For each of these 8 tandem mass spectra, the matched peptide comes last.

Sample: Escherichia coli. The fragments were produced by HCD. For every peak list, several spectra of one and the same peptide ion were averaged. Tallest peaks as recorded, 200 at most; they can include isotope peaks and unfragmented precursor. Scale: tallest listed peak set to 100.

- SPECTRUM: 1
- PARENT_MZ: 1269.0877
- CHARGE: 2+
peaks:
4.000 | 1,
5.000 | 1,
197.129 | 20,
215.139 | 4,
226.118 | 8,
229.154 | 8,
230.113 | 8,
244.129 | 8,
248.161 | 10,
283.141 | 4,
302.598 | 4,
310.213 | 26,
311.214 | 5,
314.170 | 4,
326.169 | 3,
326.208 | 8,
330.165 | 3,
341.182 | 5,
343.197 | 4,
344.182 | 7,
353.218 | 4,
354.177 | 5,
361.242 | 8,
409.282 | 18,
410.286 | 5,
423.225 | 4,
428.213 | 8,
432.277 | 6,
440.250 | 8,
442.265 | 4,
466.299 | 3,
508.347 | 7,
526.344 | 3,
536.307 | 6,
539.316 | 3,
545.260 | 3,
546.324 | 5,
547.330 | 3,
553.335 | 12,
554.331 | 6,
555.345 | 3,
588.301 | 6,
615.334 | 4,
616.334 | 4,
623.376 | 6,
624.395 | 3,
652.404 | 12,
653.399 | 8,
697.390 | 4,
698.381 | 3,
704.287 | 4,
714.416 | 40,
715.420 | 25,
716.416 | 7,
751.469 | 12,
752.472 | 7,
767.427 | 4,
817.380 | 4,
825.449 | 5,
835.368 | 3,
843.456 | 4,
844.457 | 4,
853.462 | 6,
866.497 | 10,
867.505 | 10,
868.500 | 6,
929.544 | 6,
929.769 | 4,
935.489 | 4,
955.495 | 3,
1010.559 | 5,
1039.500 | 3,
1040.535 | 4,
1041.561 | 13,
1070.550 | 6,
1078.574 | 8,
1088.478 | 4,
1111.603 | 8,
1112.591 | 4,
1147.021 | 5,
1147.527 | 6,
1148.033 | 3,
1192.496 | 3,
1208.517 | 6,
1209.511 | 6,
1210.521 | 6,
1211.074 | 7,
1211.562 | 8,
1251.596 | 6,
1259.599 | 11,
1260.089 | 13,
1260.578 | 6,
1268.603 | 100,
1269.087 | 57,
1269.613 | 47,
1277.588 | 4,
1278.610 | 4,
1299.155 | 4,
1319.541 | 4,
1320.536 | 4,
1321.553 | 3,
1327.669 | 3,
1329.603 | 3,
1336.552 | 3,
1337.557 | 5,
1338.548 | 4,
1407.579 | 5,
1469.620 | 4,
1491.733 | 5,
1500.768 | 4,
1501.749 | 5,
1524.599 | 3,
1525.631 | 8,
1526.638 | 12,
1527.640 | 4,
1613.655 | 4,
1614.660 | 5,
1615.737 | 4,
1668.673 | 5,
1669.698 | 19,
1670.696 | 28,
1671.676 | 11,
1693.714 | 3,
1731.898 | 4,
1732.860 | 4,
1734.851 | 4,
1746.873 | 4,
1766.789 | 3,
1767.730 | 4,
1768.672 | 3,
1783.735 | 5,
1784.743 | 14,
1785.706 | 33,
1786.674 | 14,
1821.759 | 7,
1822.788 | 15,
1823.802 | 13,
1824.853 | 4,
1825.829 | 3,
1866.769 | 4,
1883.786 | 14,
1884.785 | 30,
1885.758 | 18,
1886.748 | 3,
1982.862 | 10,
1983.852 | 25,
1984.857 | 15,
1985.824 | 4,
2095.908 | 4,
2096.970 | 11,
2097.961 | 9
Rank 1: DKPVIVVDGS(+79.96)GMQC(+57.02)QEPANALTK
Chance of being right: 99%
Monoisotopic mass: 2536.1608 Da | From protein: Uncharacterized protein YibN (yibN, P0AG27)
Peak identities:
b2-H2O: 226.118
b2: 244.129
y2: 248.161
int. PAN: 283.141
int. PVI: 310.213
int. PVI isotope: 311.214
int. VVD: 314.170
b3: 341.182
int. PANA: 354.177
y3: 361.242
int. PVIV: 409.282
int. PVIV isotope: 410.286
b4-NH3: 423.225
y4: 432.277
b4: 440.250
int. PVIVV: 508.347
b5-NH3: 536.307
y5: 546.324
y5 isotope: 547.330
b5: 553.335
b5 isotope: 554.331
int. PVIVVD: 623.376
b6: 652.404
b6 isotope: 653.399
y7-NH3: 697.390
y7-NH3 isotope: 698.381
y7: 714.416
y7 isotope: 715.420
y7 2nd isotope: 716.416
b7: 751.469
b7 isotope: 752.472
y8-H2O: 825.449
y8: 843.456
y8 isotope: 844.457
b8: 866.497
b8 isotope: 867.505
b8 2nd isotope: 868.500
y11: 1259.599
precursor 2+: 1269.087
y14: 1614.660
y15: 1671.676
y17: 1885.758
y17 isotope: 1886.748

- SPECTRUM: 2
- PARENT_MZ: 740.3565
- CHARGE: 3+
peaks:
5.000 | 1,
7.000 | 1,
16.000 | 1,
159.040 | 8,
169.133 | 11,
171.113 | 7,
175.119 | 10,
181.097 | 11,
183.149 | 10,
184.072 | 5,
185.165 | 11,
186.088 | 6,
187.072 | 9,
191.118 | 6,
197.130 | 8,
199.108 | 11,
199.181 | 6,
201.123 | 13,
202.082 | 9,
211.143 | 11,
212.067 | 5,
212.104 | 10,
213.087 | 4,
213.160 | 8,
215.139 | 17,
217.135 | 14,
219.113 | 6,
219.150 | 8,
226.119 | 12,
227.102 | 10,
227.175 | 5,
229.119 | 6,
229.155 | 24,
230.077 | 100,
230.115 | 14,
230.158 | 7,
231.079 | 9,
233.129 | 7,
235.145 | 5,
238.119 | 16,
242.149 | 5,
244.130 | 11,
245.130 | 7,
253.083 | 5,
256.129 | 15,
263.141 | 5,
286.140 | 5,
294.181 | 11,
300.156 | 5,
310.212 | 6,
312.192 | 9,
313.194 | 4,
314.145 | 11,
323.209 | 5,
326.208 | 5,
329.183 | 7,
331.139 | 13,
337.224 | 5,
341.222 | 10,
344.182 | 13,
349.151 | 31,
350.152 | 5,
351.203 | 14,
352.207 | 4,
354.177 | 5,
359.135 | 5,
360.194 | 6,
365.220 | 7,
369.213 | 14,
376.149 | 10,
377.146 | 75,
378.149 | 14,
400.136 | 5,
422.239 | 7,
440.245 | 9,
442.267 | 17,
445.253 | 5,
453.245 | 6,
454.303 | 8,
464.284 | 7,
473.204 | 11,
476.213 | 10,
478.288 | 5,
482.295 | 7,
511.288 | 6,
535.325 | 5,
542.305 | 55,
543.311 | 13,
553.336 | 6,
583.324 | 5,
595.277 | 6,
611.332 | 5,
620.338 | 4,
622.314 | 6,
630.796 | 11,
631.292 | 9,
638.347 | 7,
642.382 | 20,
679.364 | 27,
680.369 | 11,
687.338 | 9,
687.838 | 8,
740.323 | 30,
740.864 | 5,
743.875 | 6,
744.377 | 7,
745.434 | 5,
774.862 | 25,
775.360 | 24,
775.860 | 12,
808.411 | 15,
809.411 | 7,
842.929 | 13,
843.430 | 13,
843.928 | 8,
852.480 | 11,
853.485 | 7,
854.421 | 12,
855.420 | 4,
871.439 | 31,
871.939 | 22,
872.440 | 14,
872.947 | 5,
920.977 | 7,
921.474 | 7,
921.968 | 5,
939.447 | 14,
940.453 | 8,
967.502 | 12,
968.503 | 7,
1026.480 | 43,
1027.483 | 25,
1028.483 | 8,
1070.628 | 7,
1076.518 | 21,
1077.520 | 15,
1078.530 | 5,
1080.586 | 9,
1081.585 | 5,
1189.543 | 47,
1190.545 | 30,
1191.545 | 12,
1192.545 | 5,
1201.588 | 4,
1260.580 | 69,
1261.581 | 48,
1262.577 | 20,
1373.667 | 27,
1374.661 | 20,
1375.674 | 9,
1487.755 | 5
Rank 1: DAF(+44.99)VGPTLIAYSMEHPGAAAR
Chance of being right: 99%
Monoisotopic mass: 2218.0477 Da | From protein: Large ribosomal subunit protein uL10 (rplJ, P0A7J3)
Peak identities:
y1: 175.119
b2: 187.072
int. PGA: 226.119
int. GPT-H2O: 238.119
int. GPT: 256.129
y6-NH3 2+: 263.141
int. PTL-H2O: 294.181
int. PTL: 312.192
int. PTL isotope: 313.194
int. F(+44.99)VG: 349.151
int. F(+44.99)VG isotope: 350.152
int. GPTL: 369.213
y5: 445.253
y6: 542.305
y6 isotope: 543.311
y11 2+: 595.277
y12 2+: 630.796
y12 2+ isotope: 631.292
y7: 679.364
y7 isotope: 680.369
y13 2+: 687.338
y13 2+ isotope: 687.838
y14 2+: 743.875
y14 2+ isotope: 744.377
y8: 808.411
y8 isotope: 809.411
y16 2+: 842.929
y16 2+ isotope: 843.430
y16 2+ 2nd isotope: 843.928
y17 2+: 871.439
y17 2+ isotope: 871.939
y17 2+ 2nd isotope: 872.440
y17 2+ 3rd isotope: 872.947
y18 2+: 920.977
y18 2+ isotope: 921.474
y18 2+ 2nd isotope: 921.968
y9: 939.447
y9 isotope: 940.453
y10: 1026.480
y10 isotope: 1027.483
y10 2nd isotope: 1028.483
y11: 1189.543
y11 isotope: 1190.545
y11 2nd isotope: 1191.545
y11 3rd isotope: 1192.545
y12: 1260.580
y12 isotope: 1261.581
y12 2nd isotope: 1262.577
y13: 1373.667
y13 isotope: 1374.661
y13 2nd isotope: 1375.674

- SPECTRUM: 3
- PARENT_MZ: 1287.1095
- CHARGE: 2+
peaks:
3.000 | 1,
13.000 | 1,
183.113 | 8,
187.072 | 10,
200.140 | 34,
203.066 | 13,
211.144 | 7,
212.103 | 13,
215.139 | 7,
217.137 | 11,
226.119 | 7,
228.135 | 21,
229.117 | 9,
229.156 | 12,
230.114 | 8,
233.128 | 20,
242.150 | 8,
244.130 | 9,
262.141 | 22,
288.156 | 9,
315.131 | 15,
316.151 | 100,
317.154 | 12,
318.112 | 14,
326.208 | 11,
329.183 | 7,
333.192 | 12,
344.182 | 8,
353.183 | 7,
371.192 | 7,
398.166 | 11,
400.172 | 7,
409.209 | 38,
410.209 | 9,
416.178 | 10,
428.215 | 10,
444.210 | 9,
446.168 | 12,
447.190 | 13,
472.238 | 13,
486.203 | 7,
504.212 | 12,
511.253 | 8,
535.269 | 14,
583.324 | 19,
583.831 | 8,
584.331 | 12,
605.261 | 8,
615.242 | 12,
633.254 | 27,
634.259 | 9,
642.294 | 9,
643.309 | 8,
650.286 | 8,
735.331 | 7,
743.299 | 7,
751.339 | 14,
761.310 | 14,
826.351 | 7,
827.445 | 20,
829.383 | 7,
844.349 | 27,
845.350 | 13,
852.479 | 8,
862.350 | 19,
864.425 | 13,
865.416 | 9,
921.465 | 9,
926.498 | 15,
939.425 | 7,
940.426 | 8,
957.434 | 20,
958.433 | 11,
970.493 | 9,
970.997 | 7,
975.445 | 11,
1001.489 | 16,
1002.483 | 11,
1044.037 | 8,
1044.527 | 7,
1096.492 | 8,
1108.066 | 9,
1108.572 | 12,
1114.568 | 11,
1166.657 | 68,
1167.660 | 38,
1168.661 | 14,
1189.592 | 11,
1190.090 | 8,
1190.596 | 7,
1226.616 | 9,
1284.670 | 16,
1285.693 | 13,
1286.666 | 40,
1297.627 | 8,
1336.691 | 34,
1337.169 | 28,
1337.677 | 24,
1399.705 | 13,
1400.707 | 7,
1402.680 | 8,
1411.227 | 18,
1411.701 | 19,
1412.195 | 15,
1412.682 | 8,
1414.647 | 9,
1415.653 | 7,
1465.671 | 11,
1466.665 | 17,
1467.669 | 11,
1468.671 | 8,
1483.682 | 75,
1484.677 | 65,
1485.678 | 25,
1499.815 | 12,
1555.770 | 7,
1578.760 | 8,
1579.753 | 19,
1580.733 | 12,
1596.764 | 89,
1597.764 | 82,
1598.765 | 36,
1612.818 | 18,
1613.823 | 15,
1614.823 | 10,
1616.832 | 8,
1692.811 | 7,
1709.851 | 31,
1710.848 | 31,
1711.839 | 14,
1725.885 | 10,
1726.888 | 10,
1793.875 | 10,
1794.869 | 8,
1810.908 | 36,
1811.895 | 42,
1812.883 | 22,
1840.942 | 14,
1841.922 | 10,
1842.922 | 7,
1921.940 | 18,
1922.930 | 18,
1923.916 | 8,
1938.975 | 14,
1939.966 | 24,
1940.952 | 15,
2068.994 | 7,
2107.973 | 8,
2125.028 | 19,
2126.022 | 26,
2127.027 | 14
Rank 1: SDLMGEQTILCGMLQAGSLLCFDK
Chance of being right: 90%
Monoisotopic mass: 2572.2045 Da | From protein: Ketol-acid reductoisomerase (NADP(+)) (ilvC, P05793)
Peak identities:
b2: 203.066
y2-H2O: 244.130
y2: 262.141
a3: 288.156
int. GEQ: 315.131
b3: 316.151
b3 isotope: 317.154
int. MGE: 318.112
int. AGSL: 329.183
y3: 409.209
y3 isotope: 410.209
int. GEQT: 416.178
int. MGEQ: 446.168
b4: 447.190
int. EQTI: 472.238
b5-H2O: 486.203
b5: 504.212
a6: 605.261
b6-H2O: 615.242
b6: 633.254
b6 isotope: 634.259
b7-H2O: 743.299
b7: 761.310
b8-H2O: 844.349
b8-H2O isotope: 845.350
b8: 862.350
y8-H2O: 864.425
y8-NH3: 865.416
b9-H2O: 957.434
b9-H2O isotope: 958.433
b9: 975.445

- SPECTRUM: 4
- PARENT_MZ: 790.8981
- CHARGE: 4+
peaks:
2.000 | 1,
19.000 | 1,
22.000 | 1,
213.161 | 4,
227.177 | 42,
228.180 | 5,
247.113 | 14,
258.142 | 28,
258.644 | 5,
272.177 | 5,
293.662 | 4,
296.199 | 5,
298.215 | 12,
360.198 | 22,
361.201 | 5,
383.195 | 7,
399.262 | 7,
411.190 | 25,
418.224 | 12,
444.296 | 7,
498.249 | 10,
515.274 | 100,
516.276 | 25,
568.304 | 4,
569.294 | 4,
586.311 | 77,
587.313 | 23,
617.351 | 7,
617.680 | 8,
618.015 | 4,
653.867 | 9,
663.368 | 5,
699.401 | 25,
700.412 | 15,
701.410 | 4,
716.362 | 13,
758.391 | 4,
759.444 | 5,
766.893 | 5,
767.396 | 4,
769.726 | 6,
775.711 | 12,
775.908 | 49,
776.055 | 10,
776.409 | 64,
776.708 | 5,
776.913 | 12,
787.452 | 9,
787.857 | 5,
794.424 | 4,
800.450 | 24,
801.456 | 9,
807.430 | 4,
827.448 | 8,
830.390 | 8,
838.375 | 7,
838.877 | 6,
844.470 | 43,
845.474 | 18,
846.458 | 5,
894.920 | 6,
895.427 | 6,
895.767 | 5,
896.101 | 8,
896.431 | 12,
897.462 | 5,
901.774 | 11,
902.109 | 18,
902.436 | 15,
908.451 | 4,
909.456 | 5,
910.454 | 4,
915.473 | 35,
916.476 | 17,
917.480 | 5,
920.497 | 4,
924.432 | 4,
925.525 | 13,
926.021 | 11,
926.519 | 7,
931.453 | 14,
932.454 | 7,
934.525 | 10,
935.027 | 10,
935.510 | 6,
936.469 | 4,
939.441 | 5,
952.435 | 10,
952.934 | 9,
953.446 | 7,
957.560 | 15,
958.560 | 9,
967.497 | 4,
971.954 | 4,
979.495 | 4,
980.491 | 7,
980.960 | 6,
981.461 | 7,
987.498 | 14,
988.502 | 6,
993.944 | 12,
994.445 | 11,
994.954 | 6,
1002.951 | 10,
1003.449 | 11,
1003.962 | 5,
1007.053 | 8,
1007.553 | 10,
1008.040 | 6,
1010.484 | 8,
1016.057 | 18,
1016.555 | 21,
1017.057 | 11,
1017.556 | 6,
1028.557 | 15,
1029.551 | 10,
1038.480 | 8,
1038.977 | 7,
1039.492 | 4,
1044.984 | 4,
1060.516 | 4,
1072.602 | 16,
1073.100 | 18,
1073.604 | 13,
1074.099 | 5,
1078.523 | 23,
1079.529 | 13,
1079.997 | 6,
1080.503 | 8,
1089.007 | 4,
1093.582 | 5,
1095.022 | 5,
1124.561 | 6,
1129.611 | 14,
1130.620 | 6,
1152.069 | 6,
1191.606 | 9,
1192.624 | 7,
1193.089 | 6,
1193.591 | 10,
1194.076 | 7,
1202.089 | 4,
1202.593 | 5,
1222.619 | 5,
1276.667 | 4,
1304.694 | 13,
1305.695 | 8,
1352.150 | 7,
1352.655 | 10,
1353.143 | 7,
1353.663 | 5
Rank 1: LLATPSTCVQFKPHC(+57.02)SNFTLDTIAPGWR
Chance of being right: 99%
Monoisotopic mass: 3159.5634 Da | From protein: 3',5'-cyclic adenosine monophosphate phosphodiesterase CpdA (cpdA, P0AEW4)
Peak identities:
b2: 227.177
b2 isotope: 228.180
y4 2+: 258.142
y4 2+ isotope: 258.644
y5 2+: 293.662
b3: 298.215
b4: 399.262
y3: 418.224
y4-NH3: 498.249
y4: 515.274
y4 isotope: 516.276
y5-NH3: 569.294
y5: 586.311
y5 isotope: 587.313
y6: 699.401
y6 isotope: 700.412
y6 2nd isotope: 701.410
y18 3+: 716.362
y7: 800.450
y7 isotope: 801.456
y8-H2O: 897.462
y8: 915.473
y8 isotope: 916.476
y8 2nd isotope: 917.480
y16 2+: 936.469
y9: 1028.557
y9 isotope: 1029.551
y10: 1129.611
y10 isotope: 1130.620
b22-H2O 2+: 1222.619
y11: 1276.667

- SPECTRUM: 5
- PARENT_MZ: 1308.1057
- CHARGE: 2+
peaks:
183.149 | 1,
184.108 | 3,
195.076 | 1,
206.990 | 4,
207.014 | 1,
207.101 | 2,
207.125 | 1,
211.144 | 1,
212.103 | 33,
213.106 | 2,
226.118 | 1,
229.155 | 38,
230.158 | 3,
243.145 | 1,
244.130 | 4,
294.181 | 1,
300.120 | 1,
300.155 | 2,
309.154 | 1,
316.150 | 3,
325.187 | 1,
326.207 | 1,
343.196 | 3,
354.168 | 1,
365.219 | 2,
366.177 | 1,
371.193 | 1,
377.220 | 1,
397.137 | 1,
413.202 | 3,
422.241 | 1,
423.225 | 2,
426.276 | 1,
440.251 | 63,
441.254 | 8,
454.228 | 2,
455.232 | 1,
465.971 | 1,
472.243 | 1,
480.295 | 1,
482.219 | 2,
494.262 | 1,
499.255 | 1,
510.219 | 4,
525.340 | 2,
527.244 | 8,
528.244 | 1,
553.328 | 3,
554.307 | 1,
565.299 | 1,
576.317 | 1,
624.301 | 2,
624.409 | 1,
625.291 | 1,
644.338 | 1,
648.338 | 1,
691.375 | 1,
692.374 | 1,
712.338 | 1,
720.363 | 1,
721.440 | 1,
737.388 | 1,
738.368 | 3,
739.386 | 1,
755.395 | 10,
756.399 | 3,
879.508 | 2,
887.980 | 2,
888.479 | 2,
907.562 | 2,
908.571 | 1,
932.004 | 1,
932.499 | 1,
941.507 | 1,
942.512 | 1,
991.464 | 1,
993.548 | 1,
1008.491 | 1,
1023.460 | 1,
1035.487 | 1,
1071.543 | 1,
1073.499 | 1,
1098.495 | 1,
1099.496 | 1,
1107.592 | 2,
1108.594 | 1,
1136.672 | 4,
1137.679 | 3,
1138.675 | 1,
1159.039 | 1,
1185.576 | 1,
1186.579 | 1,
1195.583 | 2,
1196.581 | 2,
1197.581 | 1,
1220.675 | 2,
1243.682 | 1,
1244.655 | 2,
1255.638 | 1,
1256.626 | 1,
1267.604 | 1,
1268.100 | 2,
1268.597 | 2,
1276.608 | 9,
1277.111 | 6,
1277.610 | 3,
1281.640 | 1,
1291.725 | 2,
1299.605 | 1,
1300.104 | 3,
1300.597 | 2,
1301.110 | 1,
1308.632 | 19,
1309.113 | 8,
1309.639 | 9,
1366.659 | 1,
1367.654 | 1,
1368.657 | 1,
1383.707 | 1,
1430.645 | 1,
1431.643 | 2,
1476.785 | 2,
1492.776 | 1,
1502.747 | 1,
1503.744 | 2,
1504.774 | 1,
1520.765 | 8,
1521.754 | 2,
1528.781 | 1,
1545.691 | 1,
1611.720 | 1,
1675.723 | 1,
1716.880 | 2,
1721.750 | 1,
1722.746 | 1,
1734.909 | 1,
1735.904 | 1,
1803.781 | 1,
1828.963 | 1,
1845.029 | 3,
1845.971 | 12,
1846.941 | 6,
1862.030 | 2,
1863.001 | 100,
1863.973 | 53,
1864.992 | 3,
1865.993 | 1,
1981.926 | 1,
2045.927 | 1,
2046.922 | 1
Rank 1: DAIATVNKQEDANFSNNAM(+15.99)AEAFK
Chance of being right: 90%
Monoisotopic mass: 2614.1969 Da | From protein: Small ribosomal subunit protein bS1 (rpsA, P0AG67)
Peak identities:
y2: 294.181
b3: 300.155
a4: 343.196
y3: 365.219
b4: 371.193
b5-H2O: 454.228
b5-H2O isotope: 455.232
b5: 472.243
y4: 494.262
y5: 565.299
y6-CH4SO: 648.338
y6: 712.338
b9: 941.507
b9 isotope: 942.512
y10: 1098.495
y10 isotope: 1099.496
b11: 1185.576
b11 isotope: 1186.579
precursor-NH3 2+: 1299.605
precursor-NH3 2+ isotope: 1300.104
precursor-NH3 2+ 2nd isotope: 1300.597
precursor-NH3 2+ 3rd isotope: 1301.110
y13-CH4SO: 1366.659
y13-CH4SO isotope: 1367.654
y13-CH4SO 2nd isotope: 1368.657
y13: 1430.645

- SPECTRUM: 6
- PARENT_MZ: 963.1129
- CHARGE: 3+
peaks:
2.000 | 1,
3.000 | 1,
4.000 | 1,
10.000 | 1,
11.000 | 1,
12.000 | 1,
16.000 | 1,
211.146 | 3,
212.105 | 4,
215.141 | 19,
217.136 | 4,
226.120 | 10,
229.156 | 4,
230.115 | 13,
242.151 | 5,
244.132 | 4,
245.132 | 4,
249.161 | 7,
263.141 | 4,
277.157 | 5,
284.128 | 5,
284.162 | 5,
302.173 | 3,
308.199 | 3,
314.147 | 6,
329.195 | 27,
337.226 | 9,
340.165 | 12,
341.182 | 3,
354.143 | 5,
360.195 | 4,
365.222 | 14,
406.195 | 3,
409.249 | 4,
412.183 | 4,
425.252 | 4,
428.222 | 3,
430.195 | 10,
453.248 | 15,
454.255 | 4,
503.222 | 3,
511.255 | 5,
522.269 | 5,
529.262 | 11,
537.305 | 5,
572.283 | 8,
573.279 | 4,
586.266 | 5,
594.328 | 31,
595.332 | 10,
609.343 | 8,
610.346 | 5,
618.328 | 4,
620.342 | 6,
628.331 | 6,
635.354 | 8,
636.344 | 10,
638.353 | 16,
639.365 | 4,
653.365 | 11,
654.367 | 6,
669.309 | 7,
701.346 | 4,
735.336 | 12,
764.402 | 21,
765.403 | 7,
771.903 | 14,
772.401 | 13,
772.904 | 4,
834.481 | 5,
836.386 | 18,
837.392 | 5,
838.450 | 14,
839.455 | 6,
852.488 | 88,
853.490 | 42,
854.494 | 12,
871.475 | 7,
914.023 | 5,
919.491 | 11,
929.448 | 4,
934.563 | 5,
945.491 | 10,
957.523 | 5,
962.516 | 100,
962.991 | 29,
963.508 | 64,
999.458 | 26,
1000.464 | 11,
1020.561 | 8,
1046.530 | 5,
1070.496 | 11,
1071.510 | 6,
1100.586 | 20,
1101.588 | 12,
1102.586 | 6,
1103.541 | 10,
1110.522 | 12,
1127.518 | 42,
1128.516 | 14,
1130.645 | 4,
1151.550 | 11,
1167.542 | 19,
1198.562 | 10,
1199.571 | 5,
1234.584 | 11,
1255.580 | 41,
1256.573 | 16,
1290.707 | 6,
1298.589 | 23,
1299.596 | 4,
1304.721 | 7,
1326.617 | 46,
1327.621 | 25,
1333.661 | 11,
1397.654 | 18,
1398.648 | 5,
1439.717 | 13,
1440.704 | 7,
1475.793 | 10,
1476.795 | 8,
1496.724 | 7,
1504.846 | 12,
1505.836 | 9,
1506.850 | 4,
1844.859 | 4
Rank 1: (+43.01)-AGNAQTTGDLAGANYIAGAGAYTYNEPGR
Chance of being right: 90%
Monoisotopic mass: 2886.3169 Da | From protein: Ferrienterobactin receptor (fepA, P05825)
Peak identities:
int. LAG: 242.151
int. EPG: 284.128
int. NAQ: 314.147
y3: 329.195
y5: 572.283
y5 isotope: 573.279
b6: 586.266
b7-H2O: 669.309
y6: 735.336
y7: 836.386
y7 isotope: 837.392
y8: 999.458
y8 isotope: 1000.464
y9: 1070.496
y9 isotope: 1071.510
y10: 1127.518
y10 isotope: 1128.516
y23 2+: 1151.550
y11: 1198.562
y11 isotope: 1199.571
y12: 1255.580
y12 isotope: 1256.573
y13: 1326.617
y13 isotope: 1327.621
y14: 1439.717
y14 isotope: 1440.704
y18: 1844.859

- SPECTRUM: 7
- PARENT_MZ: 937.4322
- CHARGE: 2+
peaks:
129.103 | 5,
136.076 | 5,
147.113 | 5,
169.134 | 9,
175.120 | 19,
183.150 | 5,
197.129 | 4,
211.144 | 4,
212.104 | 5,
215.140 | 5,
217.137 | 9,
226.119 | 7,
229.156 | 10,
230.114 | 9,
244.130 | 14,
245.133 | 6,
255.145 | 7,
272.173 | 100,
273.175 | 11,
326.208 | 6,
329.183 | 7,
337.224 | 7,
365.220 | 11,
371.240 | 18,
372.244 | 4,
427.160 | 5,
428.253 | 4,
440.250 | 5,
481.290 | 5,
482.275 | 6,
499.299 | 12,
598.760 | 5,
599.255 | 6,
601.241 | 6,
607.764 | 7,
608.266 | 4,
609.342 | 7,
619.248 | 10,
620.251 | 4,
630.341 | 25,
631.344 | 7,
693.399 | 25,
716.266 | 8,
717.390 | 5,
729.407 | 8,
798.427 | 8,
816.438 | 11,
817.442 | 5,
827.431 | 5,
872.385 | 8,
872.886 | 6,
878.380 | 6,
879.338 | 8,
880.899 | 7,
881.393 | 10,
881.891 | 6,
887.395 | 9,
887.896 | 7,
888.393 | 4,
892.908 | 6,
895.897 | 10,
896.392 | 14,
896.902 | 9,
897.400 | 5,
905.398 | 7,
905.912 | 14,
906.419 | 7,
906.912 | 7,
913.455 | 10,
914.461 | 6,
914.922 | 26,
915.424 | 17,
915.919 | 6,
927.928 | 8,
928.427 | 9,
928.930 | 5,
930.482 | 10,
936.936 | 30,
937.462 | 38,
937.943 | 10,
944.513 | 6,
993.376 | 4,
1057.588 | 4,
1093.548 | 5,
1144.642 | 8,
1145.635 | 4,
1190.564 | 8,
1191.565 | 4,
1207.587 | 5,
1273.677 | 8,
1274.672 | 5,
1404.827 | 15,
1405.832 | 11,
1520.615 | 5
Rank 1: LMTEF(+44.99)NYNSVMQVPR
Chance of being right: 98%
Monoisotopic mass: 1872.8499 Da | From protein: Large ribosomal subunit protein uL5 (rplE, P62399)
Peak identities:
immonium Y: 136.076
int. VP-CO: 169.134
y1: 175.120
int. VP: 197.129
a2: 217.137
y2-NH3: 255.145
y2: 272.173
y2 isotope: 273.175
y3: 371.240
y3 isotope: 372.244
y4-H2O: 481.290
y4-NH3: 482.275
y4: 499.299
y5: 630.341
y5 isotope: 631.344
y6: 729.407
y7-H2O: 798.427
y7: 816.438
y7 isotope: 817.442
y14-NH3 2+: 872.385
y14-NH3 2+ isotope: 872.886
y14 2+: 880.899
y14 2+ isotope: 881.393
y14 2+ 2nd isotope: 881.891
y8-NH3: 913.455
y8-NH3 isotope: 914.461
y8: 930.482
y9: 1093.548
y10-NH3: 1190.564
y10-NH3 isotope: 1191.565
y10: 1207.587

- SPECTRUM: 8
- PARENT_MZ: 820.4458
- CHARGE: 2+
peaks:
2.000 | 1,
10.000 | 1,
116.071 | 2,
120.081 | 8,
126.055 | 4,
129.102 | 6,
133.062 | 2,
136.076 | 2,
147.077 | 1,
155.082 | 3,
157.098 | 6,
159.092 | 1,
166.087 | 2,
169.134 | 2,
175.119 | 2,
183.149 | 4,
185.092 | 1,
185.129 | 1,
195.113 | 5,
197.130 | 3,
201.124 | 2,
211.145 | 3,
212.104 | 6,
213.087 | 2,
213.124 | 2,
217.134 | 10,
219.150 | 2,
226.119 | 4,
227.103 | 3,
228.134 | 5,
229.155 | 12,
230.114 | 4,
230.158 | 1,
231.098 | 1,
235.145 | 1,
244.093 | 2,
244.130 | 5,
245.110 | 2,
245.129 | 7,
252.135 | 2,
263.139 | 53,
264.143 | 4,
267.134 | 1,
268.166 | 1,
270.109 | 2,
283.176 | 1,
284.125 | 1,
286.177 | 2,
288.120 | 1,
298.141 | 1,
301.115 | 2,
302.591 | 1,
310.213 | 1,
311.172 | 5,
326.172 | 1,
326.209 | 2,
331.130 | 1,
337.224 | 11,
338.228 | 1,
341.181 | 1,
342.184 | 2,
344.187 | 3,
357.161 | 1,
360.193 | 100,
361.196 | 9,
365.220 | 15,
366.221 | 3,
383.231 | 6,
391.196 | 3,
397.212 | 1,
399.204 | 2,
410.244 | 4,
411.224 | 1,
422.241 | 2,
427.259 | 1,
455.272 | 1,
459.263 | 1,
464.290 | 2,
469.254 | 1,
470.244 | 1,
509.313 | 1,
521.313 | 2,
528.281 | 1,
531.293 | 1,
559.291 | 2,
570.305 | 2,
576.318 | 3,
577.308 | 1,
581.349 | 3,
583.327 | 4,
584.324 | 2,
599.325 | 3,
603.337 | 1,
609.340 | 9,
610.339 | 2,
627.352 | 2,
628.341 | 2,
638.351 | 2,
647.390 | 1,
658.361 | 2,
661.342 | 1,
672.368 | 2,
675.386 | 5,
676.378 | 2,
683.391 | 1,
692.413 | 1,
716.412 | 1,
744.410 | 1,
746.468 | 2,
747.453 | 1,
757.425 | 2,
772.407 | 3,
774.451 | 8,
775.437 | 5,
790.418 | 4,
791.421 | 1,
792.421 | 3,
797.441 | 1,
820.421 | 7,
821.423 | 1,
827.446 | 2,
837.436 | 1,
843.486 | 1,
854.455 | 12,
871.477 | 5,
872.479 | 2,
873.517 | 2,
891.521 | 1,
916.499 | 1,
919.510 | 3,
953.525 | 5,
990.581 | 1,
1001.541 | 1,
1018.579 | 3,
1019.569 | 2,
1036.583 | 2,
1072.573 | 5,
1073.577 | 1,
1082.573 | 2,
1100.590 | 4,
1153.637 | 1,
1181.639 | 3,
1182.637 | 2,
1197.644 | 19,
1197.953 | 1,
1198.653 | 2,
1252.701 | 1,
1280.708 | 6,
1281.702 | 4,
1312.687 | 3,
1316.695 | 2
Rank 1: IA(+42.05)TDPFVGNLTFFR
Chance of being right: 90%
Monoisotopic mass: 1638.8770 Da | From protein: Elongation factor G (fusA, P0A6M8)
Peak identities:
immonium F: 120.081
y1: 175.119
b3-H2O: 310.213
y3: 469.254
y4: 570.305
y10 2+: 599.325
y5: 683.391
y7: 854.455
y8: 953.525
y9-H2O: 1082.573
y9: 1100.590
b11-H2O: 1153.637
y10: 1197.644
y10 isotope: 1198.653